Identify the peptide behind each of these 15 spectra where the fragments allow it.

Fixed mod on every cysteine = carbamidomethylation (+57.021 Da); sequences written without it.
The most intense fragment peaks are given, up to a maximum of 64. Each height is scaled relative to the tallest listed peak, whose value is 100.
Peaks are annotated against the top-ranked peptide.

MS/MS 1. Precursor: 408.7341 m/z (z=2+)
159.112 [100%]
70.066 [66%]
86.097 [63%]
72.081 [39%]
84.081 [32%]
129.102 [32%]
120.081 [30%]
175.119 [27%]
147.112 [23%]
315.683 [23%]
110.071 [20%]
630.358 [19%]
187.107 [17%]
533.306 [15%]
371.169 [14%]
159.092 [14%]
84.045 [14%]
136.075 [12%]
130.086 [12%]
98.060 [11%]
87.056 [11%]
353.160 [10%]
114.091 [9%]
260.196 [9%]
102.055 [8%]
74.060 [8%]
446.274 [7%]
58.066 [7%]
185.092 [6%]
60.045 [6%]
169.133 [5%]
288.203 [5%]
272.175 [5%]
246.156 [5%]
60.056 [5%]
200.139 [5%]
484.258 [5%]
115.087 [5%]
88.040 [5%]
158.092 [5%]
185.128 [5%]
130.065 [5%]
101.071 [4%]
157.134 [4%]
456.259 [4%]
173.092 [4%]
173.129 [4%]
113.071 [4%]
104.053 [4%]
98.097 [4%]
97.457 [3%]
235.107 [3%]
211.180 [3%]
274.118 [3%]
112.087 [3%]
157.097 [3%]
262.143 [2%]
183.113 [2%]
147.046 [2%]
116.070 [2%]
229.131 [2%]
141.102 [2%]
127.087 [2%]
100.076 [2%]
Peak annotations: y1 (147.112) | y2 (260.196) | y3 (446.274) | y4 (533.306) | y5 (630.358) | y5^2+ (315.683) | b2 (187.107) | y1-18 (129.102) | y1-17 (130.086) | a1 (60.045) | a2 (159.112) | internal PS-28 (157.097) | internal PS (185.092) | internal SW (274.118) | internal PSW-18 (353.160) | internal PSW (371.169) | immonium P (70.066) | immonium V (72.081) | immonium K-17 (84.081) | immonium L/I (86.097) | immonium W (159.092)
Sequence: SVPSWLK (prob. 75%) or other (prob. 25%)

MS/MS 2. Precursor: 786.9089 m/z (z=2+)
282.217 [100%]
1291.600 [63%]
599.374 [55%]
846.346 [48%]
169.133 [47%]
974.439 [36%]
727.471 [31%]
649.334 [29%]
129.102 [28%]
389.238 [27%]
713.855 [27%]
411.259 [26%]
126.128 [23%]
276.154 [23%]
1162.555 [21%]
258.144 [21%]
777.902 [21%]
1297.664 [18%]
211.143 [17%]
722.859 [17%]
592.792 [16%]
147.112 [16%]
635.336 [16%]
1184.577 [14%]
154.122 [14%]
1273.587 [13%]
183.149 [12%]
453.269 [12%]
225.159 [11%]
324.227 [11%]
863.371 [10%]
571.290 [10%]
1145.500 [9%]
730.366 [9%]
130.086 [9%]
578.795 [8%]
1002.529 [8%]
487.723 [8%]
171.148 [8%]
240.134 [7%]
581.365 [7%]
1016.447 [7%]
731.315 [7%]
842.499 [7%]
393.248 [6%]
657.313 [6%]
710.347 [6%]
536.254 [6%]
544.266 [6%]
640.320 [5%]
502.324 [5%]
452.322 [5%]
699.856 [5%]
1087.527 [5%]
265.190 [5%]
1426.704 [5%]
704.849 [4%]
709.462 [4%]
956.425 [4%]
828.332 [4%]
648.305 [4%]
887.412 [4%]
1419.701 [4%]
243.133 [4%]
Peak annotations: nothing assigned
Sequence: no peptide assigned

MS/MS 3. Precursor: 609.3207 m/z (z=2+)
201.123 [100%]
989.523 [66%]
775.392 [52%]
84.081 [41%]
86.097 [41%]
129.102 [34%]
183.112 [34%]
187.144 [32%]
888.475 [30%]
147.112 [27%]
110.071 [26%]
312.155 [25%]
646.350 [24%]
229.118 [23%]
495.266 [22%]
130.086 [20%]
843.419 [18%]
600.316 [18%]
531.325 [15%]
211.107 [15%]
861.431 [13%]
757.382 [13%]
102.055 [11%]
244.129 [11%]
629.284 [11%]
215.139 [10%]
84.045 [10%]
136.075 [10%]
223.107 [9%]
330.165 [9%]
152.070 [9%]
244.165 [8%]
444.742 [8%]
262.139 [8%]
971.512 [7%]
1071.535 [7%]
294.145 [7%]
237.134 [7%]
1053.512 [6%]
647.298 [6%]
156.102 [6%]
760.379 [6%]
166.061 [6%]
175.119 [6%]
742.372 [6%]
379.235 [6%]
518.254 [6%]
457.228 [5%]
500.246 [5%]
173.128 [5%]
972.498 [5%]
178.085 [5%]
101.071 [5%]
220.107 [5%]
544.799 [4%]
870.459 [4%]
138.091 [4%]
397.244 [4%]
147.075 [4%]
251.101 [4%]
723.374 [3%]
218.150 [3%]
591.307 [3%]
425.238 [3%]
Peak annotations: y1 (147.112) | y2 (262.139) | y4 (531.325) | y5 (646.350) | y6 (775.392) | y7 (888.475) | y7^2+ (444.742) | y8 (989.523) | y8^2+ (495.266) | y9^2+ (544.799) | b2 (229.118) | b3 (330.165) | b7 (843.419) | b9 (1071.535) | y1-18 (129.102) | y1-17 (130.086) | y2-18 (244.129) | y6-18 (757.382) | y7-18 (870.459) | y8-18 (971.512) | y8-17 (972.498) | b2-18 (211.107) | b3-18 (312.155) | b4-18 (425.238) | b9-18 (1053.512) | a1 (102.055) | a2 (201.123) | precursor-18^2+ (600.316) | internal TL-28 (187.144) | internal TL (215.139) | internal DRLD (500.246) | immonium E-18 (84.045) | immonium K-17 (84.081) | immonium L/I (86.097)
Sequence: EVTLEDRLDK (prob. 99%)

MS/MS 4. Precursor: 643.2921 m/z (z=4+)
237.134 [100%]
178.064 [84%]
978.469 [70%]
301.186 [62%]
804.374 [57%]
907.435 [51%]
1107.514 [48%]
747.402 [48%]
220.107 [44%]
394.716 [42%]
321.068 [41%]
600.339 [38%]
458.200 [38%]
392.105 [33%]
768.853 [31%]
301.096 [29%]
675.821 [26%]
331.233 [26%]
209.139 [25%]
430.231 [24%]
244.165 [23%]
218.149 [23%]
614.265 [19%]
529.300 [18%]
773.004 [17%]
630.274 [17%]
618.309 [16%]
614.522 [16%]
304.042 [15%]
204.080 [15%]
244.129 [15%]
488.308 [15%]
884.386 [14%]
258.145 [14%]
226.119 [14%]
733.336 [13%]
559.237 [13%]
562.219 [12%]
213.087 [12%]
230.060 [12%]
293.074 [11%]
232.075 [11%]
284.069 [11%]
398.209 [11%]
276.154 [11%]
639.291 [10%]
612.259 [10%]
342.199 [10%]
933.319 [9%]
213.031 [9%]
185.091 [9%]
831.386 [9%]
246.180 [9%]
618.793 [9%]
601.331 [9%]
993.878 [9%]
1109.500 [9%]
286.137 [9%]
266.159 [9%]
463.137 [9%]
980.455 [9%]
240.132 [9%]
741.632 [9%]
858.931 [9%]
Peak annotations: nothing assigned
Sequence: none found

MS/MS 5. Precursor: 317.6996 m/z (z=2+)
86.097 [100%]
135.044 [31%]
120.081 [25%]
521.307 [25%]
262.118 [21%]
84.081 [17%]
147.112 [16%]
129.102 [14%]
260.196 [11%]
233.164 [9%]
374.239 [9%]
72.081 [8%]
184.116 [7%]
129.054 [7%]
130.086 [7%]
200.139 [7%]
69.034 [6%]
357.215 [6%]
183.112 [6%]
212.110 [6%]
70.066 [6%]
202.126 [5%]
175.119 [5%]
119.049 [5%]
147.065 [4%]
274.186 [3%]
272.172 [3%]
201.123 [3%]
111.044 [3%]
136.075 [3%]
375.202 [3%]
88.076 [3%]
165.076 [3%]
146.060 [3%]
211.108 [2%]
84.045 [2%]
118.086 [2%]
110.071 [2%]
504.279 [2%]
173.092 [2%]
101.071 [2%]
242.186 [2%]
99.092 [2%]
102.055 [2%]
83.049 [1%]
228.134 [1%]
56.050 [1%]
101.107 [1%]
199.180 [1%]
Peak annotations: nothing assigned
Sequence: no reliable match

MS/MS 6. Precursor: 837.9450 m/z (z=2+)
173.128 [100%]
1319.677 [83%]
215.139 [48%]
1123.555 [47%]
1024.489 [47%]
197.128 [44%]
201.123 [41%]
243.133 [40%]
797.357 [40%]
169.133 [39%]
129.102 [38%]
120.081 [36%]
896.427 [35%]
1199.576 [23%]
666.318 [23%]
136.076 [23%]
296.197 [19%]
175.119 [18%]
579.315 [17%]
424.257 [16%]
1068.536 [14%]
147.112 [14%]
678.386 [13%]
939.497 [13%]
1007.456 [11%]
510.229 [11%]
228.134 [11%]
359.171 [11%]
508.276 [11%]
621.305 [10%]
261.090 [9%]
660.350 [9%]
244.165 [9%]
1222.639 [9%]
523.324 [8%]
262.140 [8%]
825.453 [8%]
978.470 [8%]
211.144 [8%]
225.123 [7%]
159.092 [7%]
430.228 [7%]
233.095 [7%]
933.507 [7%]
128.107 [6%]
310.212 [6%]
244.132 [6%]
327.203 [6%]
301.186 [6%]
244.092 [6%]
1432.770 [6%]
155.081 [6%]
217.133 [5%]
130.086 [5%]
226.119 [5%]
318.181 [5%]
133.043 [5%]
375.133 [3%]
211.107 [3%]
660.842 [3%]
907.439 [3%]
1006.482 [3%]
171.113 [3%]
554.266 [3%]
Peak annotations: nothing assigned
Sequence: unassigned

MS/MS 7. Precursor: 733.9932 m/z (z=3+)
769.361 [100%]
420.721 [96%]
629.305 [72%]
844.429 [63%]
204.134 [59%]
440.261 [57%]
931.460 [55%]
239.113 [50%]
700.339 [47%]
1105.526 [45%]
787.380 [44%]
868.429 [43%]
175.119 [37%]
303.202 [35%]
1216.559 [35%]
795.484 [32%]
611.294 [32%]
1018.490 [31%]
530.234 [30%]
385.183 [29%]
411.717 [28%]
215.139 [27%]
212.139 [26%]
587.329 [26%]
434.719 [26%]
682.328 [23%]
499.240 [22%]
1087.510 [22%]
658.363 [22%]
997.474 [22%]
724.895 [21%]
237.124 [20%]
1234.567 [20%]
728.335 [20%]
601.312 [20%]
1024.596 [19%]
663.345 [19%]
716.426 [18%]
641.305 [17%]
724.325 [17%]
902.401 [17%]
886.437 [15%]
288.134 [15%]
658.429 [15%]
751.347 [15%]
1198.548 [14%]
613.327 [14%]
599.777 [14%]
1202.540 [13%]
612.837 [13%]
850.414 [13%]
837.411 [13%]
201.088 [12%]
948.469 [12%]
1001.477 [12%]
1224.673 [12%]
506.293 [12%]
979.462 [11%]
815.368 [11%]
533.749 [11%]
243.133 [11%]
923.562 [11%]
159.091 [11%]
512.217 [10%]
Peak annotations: nothing assigned
Sequence: none found

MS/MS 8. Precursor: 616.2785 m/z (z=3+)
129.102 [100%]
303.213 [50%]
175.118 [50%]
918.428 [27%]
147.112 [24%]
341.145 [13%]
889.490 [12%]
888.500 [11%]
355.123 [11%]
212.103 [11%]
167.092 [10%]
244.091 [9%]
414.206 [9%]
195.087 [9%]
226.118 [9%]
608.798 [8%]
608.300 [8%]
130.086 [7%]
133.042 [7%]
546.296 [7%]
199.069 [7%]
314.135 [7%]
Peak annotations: nothing assigned
Sequence: not identified

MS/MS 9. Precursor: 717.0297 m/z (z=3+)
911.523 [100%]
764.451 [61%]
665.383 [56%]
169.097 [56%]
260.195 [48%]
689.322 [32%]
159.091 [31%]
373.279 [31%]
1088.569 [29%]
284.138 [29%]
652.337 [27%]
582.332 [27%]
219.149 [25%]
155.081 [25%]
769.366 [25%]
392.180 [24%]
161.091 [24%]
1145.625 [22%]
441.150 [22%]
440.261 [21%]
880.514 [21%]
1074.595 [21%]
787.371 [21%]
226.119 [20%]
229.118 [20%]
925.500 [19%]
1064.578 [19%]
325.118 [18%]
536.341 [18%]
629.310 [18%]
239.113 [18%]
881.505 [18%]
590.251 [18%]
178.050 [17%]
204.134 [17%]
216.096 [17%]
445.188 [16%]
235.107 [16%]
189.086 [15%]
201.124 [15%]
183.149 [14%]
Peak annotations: nothing assigned
Sequence: none found

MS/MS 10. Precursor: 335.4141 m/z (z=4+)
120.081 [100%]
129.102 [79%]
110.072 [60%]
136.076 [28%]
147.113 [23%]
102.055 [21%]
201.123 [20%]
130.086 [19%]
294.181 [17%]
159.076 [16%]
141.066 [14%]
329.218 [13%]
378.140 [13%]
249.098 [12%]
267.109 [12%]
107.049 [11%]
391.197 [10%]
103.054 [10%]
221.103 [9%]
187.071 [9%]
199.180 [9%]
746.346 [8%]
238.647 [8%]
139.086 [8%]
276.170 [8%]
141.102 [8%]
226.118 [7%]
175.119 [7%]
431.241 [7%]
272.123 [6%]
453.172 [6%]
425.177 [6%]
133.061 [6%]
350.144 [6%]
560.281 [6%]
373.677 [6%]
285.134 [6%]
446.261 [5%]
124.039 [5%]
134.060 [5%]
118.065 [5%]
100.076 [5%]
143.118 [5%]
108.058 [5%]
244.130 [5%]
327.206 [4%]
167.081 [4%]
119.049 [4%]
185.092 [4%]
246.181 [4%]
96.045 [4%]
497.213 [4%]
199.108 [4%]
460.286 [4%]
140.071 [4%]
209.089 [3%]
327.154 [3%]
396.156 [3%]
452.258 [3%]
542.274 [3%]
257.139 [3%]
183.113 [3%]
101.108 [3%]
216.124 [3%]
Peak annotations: nothing assigned
Sequence: no reliable match

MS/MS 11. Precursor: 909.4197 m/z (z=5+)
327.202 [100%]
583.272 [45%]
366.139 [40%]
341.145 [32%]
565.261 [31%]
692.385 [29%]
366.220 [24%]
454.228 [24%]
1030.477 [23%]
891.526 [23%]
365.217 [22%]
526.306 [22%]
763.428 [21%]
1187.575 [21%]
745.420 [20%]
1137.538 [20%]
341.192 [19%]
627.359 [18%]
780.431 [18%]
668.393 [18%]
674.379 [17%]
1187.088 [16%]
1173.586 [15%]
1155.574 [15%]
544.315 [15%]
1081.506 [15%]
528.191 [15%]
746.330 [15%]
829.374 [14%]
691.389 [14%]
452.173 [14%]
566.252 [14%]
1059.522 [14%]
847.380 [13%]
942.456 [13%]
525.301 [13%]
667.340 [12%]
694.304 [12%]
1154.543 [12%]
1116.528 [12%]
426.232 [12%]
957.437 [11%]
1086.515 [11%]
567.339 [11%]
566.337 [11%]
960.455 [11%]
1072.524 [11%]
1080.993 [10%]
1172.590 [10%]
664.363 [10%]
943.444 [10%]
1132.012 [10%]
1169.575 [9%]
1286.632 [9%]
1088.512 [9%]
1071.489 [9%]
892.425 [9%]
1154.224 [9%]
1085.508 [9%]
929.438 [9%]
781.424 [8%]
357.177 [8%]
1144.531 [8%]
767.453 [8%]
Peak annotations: nothing assigned
Sequence: unknown

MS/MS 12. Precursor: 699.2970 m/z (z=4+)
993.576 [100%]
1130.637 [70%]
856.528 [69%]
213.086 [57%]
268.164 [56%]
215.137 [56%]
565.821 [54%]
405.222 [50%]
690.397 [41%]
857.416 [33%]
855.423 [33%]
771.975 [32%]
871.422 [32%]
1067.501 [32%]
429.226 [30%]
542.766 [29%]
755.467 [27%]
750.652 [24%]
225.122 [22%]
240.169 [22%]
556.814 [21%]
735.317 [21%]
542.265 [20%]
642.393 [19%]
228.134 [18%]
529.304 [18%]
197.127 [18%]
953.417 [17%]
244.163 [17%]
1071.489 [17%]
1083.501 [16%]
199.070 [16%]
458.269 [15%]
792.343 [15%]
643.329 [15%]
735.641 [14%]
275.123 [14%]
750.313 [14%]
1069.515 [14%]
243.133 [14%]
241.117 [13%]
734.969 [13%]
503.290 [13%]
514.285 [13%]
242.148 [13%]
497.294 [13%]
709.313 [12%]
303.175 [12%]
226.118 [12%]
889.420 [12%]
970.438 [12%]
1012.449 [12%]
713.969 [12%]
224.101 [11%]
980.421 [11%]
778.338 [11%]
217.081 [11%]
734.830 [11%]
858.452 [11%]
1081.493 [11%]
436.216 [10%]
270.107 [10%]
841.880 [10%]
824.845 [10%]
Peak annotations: nothing assigned
Sequence: not identified

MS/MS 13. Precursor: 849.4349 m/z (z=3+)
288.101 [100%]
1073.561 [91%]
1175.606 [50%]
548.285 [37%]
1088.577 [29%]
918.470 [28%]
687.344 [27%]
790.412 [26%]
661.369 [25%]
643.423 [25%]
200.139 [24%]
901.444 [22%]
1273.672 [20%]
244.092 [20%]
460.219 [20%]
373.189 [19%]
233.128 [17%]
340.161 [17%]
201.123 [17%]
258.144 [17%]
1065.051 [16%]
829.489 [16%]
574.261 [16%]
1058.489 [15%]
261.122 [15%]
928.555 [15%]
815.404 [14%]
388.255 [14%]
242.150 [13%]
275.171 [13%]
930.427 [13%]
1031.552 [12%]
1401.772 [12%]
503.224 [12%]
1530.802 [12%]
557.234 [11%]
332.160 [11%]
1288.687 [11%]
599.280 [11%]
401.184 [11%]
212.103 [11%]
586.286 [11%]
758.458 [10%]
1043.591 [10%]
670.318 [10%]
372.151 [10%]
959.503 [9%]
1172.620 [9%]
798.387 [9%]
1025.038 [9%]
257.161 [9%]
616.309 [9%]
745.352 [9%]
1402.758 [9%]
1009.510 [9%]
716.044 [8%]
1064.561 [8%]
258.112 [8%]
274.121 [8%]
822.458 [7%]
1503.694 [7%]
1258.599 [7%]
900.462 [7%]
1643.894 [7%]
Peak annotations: y5 (643.423) | y6 (758.458) | y7 (829.489) | y8 (928.555) | y9 (1043.591) | y10 (1172.620) | y11 (1273.672) | y12 (1401.772) | y13 (1530.802) | y14 (1643.894) | y14^2+ (822.458) | y17^2+ (1025.038) | y18^2+ (1073.561) | y18^3+ (716.044) | b2 (288.101) | b3 (401.184) | b12 (1503.694) | y3-17^2+ (200.139) | y16-17^2+ (959.503) | y18-18^2+ (1064.561) | y18-17^2+ (1065.051) | a3 (373.189) | internal PNQ (340.161) | internal PNQY (503.224) | internal PNQYL (616.309) | internal PNQYLE (745.352)
Sequence: [Acetyl]-MNIPNQYLEKTEDVADQVIRK (prob. 99%)
Likely co-fragmented peptide: SLPYAQNIQDQLSGLQELCLQK, 3+, precursor 849.44. Ions: b2 (201.123) | y2 (275.171) | y3 (388.255) | y4 (548.285) | y5 (661.369) | y6 (790.412) | y7 (918.470) | y8 (1031.552) | y9 (1088.577) | y10 (1175.606) | b11 (1258.599) | y11 (1288.687)

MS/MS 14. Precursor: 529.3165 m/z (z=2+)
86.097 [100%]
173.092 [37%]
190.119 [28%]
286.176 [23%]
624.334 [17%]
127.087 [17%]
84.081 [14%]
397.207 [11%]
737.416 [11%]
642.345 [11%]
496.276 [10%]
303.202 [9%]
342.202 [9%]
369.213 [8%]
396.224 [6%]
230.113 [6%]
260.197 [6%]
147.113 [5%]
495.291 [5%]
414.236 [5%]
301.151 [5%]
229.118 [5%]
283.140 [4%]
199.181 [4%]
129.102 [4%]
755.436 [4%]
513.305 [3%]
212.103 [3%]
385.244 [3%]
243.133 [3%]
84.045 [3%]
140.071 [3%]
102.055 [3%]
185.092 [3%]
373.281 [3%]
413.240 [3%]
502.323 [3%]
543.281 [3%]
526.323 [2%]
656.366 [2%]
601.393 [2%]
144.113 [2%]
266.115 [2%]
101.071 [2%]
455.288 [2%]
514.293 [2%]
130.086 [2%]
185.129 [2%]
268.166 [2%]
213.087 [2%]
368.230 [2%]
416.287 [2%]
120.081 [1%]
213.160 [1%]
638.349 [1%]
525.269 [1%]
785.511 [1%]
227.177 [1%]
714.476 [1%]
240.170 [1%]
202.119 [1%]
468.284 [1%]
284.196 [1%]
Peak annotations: y1 (147.113) | b2 (173.092) | b3 (286.176) | b4 (385.244) | y1-18 (129.102) | y1-17 (130.086) | y4-17 (414.236) | y5-17 (543.281) | y6-17 (656.366) | y7-17 (755.436) | b3-18 (268.166) | internal AI (185.129) | internal IV (213.160) | internal LE (243.133) | internal AIV (284.196) | internal VLE (342.202) | internal IVLE (455.288) | immonium E-18 (84.045) | immonium K-17 (84.081) | immonium L/I (86.097) | immonium E (102.055)
Sequence: TAIVLENIGK (prob. 55%) or other (prob. 45%)

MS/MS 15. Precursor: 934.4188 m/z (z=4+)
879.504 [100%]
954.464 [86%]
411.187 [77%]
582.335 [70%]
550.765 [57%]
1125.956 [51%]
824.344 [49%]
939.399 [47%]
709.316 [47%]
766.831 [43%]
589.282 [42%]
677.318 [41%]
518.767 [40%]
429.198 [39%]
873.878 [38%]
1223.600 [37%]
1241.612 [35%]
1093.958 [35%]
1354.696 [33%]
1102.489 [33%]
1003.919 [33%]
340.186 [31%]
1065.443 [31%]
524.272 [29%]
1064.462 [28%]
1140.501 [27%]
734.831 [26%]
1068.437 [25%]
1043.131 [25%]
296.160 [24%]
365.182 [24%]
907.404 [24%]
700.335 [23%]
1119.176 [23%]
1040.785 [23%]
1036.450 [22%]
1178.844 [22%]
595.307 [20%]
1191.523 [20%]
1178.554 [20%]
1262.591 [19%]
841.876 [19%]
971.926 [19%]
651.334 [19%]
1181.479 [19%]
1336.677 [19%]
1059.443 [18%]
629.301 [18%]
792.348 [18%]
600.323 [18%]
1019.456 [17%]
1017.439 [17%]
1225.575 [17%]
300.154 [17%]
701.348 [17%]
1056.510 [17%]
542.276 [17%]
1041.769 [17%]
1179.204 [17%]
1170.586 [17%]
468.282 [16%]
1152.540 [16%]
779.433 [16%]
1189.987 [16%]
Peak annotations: y3 (468.282) | y11^2+ (709.316) | y12^2+ (766.831) | y13^2+ (824.344) | y14^2+ (873.878) | y30^3+ (1178.844) | b4 (429.198) | b5 (542.276) | b11 (1170.586) | b12 (1241.612) | y11-64^2+ (677.318) | y12-64^2+ (734.831) | y13-64^2+ (792.348) | y14-64^2+ (841.876) | b3-18 (296.160) | b4-18 (411.187) | b5-18 (524.272) | b6-18 (595.307) | b12-18 (1223.600) | internal ALD (300.154)
Sequence: EALDLAANRESAVQDEEM[Oxidation]VDDMAEM[Oxidation]NLDEHRR (prob. 60%) or EALDLAANRESAVQDEEM[Oxidation]VDDM[Oxidation]AEMNLDEHRR (prob. 25%)

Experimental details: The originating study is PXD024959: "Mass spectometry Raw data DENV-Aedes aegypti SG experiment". Species in the dataset: Aedes aegypti and Dengue virus. Digestion was done with trypsin.